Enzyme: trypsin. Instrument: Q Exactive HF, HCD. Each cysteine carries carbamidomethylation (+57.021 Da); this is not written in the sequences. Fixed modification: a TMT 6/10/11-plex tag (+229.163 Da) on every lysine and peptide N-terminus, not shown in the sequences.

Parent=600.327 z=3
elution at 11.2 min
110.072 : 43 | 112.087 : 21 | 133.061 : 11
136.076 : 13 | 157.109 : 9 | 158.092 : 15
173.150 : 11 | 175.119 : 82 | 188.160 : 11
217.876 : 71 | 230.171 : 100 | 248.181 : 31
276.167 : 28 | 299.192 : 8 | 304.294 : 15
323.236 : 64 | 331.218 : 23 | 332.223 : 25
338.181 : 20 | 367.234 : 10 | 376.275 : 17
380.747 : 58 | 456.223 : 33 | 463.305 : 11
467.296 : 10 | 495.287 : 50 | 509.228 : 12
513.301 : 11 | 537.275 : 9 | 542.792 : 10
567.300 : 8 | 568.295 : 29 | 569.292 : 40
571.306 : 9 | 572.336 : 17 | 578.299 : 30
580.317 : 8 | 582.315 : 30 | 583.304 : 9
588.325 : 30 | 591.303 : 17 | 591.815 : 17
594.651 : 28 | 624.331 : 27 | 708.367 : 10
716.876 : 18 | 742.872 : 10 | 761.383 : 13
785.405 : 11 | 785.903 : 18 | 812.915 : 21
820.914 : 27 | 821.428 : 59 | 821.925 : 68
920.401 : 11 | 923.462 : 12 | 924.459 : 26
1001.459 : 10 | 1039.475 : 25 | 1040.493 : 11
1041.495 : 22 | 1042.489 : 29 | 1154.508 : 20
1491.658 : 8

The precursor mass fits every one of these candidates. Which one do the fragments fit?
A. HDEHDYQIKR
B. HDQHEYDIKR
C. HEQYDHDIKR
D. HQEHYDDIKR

Chosen: D (HQEHYDDIKR). In terms of matched b and y ions, the counts are 6 for A, 8 for B, 10 for C and 13 for D.

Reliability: high, 99%
Peak identities:
110.072 → Imm-H
112.087 → Imm-R-NH3
136.076 → Imm-Y
157.109 → y1-H2O
158.092 → y1-NH3
175.119 → y1
230.171 → cleaved tag
323.236 → y3^2
367.234 → b1
380.747 → y4^2
467.296 → a2
495.287 → b2
588.325 → y7^2
594.651 → prec-NH3^3
624.331 → b3
708.367 → y9-NH3^2
716.876 → y9^2
761.383 → b4
812.915 → b9^2
924.459 → b5
1039.475 → b6
1154.508 → b7